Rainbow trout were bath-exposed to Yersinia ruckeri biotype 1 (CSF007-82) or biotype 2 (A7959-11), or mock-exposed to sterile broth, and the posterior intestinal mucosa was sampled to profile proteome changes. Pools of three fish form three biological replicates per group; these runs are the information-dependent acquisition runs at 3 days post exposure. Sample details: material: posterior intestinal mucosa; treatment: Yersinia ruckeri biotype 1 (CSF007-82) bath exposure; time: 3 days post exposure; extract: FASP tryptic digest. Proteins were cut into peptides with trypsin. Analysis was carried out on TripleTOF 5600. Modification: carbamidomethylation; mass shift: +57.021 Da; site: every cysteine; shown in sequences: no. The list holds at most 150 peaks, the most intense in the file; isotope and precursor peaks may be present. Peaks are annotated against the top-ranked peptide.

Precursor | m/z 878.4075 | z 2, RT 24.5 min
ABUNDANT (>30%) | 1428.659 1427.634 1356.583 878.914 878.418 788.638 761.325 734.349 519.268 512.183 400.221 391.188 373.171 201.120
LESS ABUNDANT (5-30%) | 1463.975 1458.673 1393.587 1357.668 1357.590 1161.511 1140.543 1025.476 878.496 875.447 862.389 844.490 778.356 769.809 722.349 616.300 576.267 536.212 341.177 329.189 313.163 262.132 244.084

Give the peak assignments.
391.188: y3 +EDK, 519.268: y4 +K, 1025.476: y8, 1140.543: y9 +D, 1356.583: y11 +SE, 1427.634: y12 +A, 778.356: y13^2+ +Q, 201.120: b2 +SL, 329.189: b3 +Q, 400.221: b4 +A, 616.300: b6 +SE, 373.171: y3-H2O, 1357.590: y11 isotope

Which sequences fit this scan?
SLQASEDQYSQKEDK (99%)

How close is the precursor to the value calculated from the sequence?
m/z calculated: 878.4052. Resulting error: +2.6 ppm.

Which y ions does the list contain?
y3, y4, y8, y9, y11, y12 and y13.